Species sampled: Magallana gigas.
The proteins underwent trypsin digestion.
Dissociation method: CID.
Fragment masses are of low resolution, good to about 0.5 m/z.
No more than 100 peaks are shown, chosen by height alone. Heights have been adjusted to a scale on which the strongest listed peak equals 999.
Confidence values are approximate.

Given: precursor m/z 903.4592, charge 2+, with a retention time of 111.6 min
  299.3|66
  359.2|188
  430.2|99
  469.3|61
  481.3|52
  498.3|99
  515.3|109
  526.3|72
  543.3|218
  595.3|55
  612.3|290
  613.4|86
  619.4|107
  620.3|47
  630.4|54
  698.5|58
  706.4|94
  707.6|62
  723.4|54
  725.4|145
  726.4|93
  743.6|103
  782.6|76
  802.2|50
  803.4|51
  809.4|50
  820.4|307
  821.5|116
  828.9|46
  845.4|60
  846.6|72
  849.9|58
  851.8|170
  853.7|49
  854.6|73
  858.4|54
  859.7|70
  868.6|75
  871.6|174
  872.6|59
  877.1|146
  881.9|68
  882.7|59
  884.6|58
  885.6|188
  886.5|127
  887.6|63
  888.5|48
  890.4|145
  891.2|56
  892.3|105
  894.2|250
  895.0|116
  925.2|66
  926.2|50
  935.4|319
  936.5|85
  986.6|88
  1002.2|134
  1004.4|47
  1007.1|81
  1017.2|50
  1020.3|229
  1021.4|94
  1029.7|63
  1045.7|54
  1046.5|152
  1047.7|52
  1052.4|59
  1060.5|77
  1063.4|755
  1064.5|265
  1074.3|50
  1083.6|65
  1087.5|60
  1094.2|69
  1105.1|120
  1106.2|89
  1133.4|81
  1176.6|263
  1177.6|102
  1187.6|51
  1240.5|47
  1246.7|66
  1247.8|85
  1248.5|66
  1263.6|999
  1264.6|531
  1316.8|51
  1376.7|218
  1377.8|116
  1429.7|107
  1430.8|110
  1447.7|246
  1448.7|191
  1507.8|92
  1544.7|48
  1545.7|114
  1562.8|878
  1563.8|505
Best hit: LGQMISIQDNSFIDPK - 0.99
Modifications: none; Chemical formula: C79H128N20O26S; Calculated mass: 1804.9029 Da; Error: +0.5 ppm; Bonds covered: 11 of 15; Measured neutral mass: 1804.904 Da; Order not shown by the fragments: L1-Q3, F12-I13, P15-K16
Peaks accounted for: 299.3 (b3), 359.2 (y3), 430.2 (b4), 515.3 (a5), 526.3 (b5-NH3), 543.3 (b5), 612.3 (b6-H2O), 619.4 (y5), 620.3 (y5 13C), 630.4 (b6), 706.4 (y6), 725.4 (b7-H2O), 803.4 (y7-NH3), 820.4 (y7), 821.5 (y7 13C), 854.6 (b8-NH3), 871.6 (b8), 872.6 (b8 13C), 935.4 (y8), 936.5 (y8 13C), 986.6 (b9), 1046.5 (y9-NH3), 1063.4 (y9), 1064.5 (y9 13C), 1083.6 (b10-NH3), 1176.6 (y10), 1177.6 (y10 13C), 1187.6 (b11), 1263.6 (y11), 1264.6 (y11 13C), 1316.8 (b12-H2O), 1376.7 (y12), 1377.8 (y12 13C), 1429.7 (b13-H2O), 1447.7 (b13), 1448.7 (b13 13C), 1507.8 (y13), 1544.7 (b14-H2O), 1545.7 (b14-NH3), 1562.8 (b14), 1563.8 (b14 13C)